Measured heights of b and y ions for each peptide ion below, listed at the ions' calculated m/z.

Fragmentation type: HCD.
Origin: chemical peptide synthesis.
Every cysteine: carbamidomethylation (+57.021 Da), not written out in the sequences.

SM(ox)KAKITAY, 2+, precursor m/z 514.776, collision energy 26
(182.081 100) "y1"
(235.075 31) "b2"
(253.118 24) "y2"
(397.742 12) "y7 2+"
(424.239 68) "b8 2+"
(471.260 11) "y8 2+"
(666.382 24) "y6"
(675.386 21) "b6"
(776.433 17) "b7"
(794.477 44) "y7"
(847.471 11) "b8"

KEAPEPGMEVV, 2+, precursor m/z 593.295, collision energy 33
(118.086 62) "y1"
(217.155 48) "y2"
(258.145 5) "b2"
(278.142 1) "b5 2+"
(326.669 3) "b6 2+"
(329.182 23) "b3"
(346.197 2) "y3"
(355.179 9) "b7 2+"
(420.700 6) "b8 2+"
(426.235 1) "b4"
(485.221 10) "b9 2+"
(555.277 64) "b5"
(631.312 26) "y6"
(652.330 4) "b6"
(709.352 44) "b7"
(840.392 36) "b8"
(857.407 2) "y8"
(928.444 2) "y9"
(969.435 100) "b9"
(1068.503 17) "b10"

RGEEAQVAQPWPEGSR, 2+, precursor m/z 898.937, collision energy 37
(175.119 92) "y1"
(319.172 84) "y3"
(343.172 22) "b3"
(421.212 15) "b8 2+"
(472.215 17) "b4"
(485.241 18) "b9 2+"
(545.268 43) "y5"
(671.311 33) "b6"
(770.379 19) "b7"
(828.400 66) "y7"
(841.416 40) "b8"
(969.475 100) "b9"
(1027.496 39) "y9"
(1126.564 29) "y10"
(1252.607 41) "b11"
(1325.660 52) "y12"
(1454.702 15) "y13"
(1478.702 18) "b13"
(1640.766 17) "y15"

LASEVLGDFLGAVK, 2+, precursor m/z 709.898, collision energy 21
(147.113 10) "y1"
(185.128 15) "b2"
(246.181 7) "y2"
(272.160 5) "b3"
(317.218 4) "y3"
(374.240 14) "y4"
(401.203 17) "b4"
(487.324 4) "y5"
(500.271 44) "b5"
(509.800 2) "y10 2+"
(574.322 1) "y11 2+"
(613.356 39) "b6"
(617.838 19) "y12 2+"
(634.392 6) "y6"
(653.356 4) "y13 2+"
(670.377 6) "b7"
(749.419 12) "y7"
(785.404 3) "b8"
(806.441 100) "y8"
(919.525 73) "y9"
(932.472 3) "b9"
(1018.593 21) "y10"
(1045.556 5) "b10"
(1102.578 2) "b11"
(1147.636 6) "y11"
(1173.615 4) "b12"
(1234.668 16) "y12"
(1272.683 5) "b13"
(1305.705 3) "y13"

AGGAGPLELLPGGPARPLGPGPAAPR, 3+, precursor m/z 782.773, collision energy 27
(129.066 1) "b2"
(172.108 1) "y3 2+"
(175.119 1) "y1"
(186.087 3) "b3"
(257.124 3) "b4"
(314.146 5) "b5"
(333.190 1) "y7 2+"
(411.199 1) "b6"
(511.299 1) "y5"
(524.283 3) "b7"
(544.820 1) "y11 2+"
(628.865 2) "y13 2+"
(653.325 4) "b8"
(657.375 1) "y14 2+"
(665.373 1) "y7"
(685.886 3) "y15 2+"
(707.894 1) "b16 2+"
(722.394 1) "y8"
(734.413 100) "y16 2+"
(766.409 5) "b9"
(790.955 27) "y17 2+"
(835.478 1) "y9"
(847.497 26) "y18 2+"
(879.493 6) "b10"
(912.018 18) "y19 2+"
(932.531 2) "y10"
(968.560 3) "y20 2+"
(1017.086 16) "y21 2+"
(1038.073 1) "b24 2+"
(1045.597 12) "y22 2+"
(1081.116 1) "y23 2+"
(1109.626 1) "y24 2+"

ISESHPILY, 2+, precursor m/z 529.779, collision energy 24
(182.081 96) "y1"
(201.123 32) "b2"
(295.165 43) "y2"
(330.166 1) "b3"
(382.701 20) "b7 2+"
(408.249 1) "y3"
(417.198 1) "b4"
(429.721 1) "y7 2+"
(439.243 42) "b8 2+"
(473.237 2) "y8 2+"
(505.302 18) "y4"
(554.257 17) "b5"
(642.361 3) "y5"
(651.310 5) "b6"
(729.393 12) "y6"
(764.394 81) "b7"
(858.436 47) "y7"
(877.478 100) "b8"
(945.468 87) "y8"

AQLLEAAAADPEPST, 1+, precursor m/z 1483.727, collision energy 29
(200.103 19) "b2"
(207.098 3) "y2"
(304.150 100) "y3"
(313.187 40) "b3"
(426.271 16) "b4"
(433.193 4) "y4"
(530.246 71) "y5"
(555.314 31) "b5"
(626.351 52) "b6"
(645.273 31) "y6"
(697.388 74) "b7"
(716.310 8) "y7"
(768.425 87) "b8"
(787.347 14) "y8"
(839.462 41) "b9"
(858.384 11) "y9"
(929.421 8) "y10"
(954.489 35) "b10"
(1180.584 9) "b12"

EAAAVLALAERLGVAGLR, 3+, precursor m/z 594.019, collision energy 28
(175.119 1) "y1"
(201.087 36) "b2"
(272.124 22) "b3"
(343.161 17) "b4"
(416.262 2) "y4"
(421.272 2) "y8 2+"
(442.230 9) "b5"
(485.793 5) "y9 2+"
(515.330 1) "y5"
(521.312 13) "y10 2+"
(548.311 1) "b11 2+"
(555.314 4) "b6"
(572.352 4) "y6"
(577.854 21) "y11 2+"
(613.372 48) "y12 2+"
(626.351 4) "b7"
(669.914 86) "y13 2+"
(685.436 2) "y7"
(719.449 55) "y14 2+"
(754.967 41) "y15 2+"
(790.486 100) "y16 2+"

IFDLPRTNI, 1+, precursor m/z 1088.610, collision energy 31
(261.160 1) "b2"
(347.193 1) "y3"
(376.187 11) "b3"
(489.271 2) "b4"
(503.294 2) "y4"
(600.346 27) "y5"
(713.430 100) "y6"
(742.425 7) "b6"
(828.457 3) "y7"
(843.472 2) "b7"
(957.515 4) "b8"
(975.526 52) "y8"

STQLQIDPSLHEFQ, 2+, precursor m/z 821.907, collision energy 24
(147.076 44) "y1"
(189.087 4) "b2"
(294.145 10) "y2"
(317.146 53) "b3"
(430.230 48) "b4"
(558.288 44) "b5"
(560.246 17) "y4"
(671.372 33) "b6"
(675.338 9) "b12 2+"
(727.867 19) "y12 2+"
(760.362 6) "y6"
(786.399 24) "b7"
(857.415 100) "y7"
(972.442 90) "y8"
(1085.526 79) "y9"
(1213.585 41) "y10"
(1220.627 5) "b11"
(1326.669 29) "y11"
(1349.670 6) "b12"
(1496.738 22) "b13"

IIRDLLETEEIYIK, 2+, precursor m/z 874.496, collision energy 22
(147.113 100) "y1"
(260.197 96) "y2"
(423.260 56) "y3"
(536.344 62) "y4"
(606.827 69) "b10 2+"
(663.369 58) "b11 2+"
(744.901 52) "b12 2+"
(761.412 39) "y12 2+"
(1212.647 44) "b10"
(1325.731 86) "b11"
(1488.794 74) "b12"
(1601.879 83) "b13"

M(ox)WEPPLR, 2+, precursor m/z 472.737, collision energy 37
(175.119 15) "y1"
(241.658 5) "y4 2+"
(288.203 2) "y2"
(334.122 9) "b2"
(385.256 11) "y3"
(399.219 1) "y6 2+"
(463.165 4) "b3"
(482.309 100) "y4"
(611.351 12) "y5"
(797.430 6) "y6"